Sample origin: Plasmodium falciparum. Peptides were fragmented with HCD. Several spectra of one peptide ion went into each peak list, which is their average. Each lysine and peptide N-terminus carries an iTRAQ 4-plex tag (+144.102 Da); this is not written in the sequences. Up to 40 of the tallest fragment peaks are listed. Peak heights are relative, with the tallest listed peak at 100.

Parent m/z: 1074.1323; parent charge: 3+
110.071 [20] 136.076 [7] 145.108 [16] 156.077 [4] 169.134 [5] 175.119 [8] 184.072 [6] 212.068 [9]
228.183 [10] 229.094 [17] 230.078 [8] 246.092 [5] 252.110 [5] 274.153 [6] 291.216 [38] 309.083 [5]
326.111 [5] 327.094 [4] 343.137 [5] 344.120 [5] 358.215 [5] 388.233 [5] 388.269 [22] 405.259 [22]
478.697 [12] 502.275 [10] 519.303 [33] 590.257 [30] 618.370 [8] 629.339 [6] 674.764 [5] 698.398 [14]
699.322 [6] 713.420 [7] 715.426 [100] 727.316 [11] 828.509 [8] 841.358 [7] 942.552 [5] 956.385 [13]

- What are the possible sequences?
  ESNDHNDYNDNNDNNNNMNIPVNNK - 99%

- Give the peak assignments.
  291.216 [y1], 405.259 [y2], 519.303 [y3], 618.370 [y4], 715.426 [y5], 358.215 [y5^2], 828.509 [y6], 942.552 [y7], 274.153 [b1], 590.257 [b4], 727.316 [b5], 841.358 [b6], 956.385 [b7], 478.697 [b7^2], 674.764 [b10^2], 388.233 [y2-17], 502.275 [y3-17], 698.398 [y5-17], 699.322 [a5], 229.094 [internal NN], 230.078 [internal ND], 246.092 [internal NM], 252.110 [internal HN], 343.137 [internal NNN], 344.120 [internal NDN], 110.071 [immonium H], 136.076 [immonium Y], 145.108 [cleaved tag]

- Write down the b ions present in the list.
  b1, b4, b5, b6, b7 and b10.

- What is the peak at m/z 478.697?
  m/z 478.697 corresponds to b7^2, i.e. the first 7 residues (ESNDHND), charge 2+.